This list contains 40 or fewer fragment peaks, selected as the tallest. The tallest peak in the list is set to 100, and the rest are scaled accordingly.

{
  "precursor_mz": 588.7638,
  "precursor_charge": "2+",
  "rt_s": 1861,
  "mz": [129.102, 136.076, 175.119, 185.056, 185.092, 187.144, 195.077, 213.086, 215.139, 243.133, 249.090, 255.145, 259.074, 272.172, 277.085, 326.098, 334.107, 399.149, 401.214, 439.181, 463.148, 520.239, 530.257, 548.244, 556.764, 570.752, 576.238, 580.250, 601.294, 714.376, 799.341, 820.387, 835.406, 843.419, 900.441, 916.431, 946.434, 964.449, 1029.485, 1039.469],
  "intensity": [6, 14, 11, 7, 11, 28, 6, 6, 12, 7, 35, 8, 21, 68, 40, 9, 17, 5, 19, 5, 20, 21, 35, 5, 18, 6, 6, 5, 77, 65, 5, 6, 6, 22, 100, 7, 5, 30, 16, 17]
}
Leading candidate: M[Oxidation]EGELAEEPR
Certainty: near certain, 99%
Modified residues: oxidation on M1
Elemental formula: C47H77N13O20S
Theoretical neutral mass: 1175.5129 Da
Mass error: +0.2 ppm
Intensity explained: 76%
Bonds covered: 9 of 9
Species: Homo sapiens
Measured neutral mass: 1175.513 Da
Ions assigned:
mz,ion
175.119,y1+
272.172,y2+
401.214,y3+
530.257,y4+
601.294,y5+
714.376,y6+
843.419,y7+
900.441,y8+
1029.485,y9+
277.085,b2+
334.107,b3+
463.148,b4+
576.238,b5+
255.145,y2-NH3+
213.086,b2-CH4SO+
259.074,b2-H2O+
399.149,b4-CH4SO+
249.090,a2+
556.764,p-CH4SO++
580.250,p-NH3++
215.139,int EL-CO
243.133,int EL

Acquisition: The analysed material came from Homo sapiens. The peptides come from proteins digested with trypsin. Dissociation method: HCD.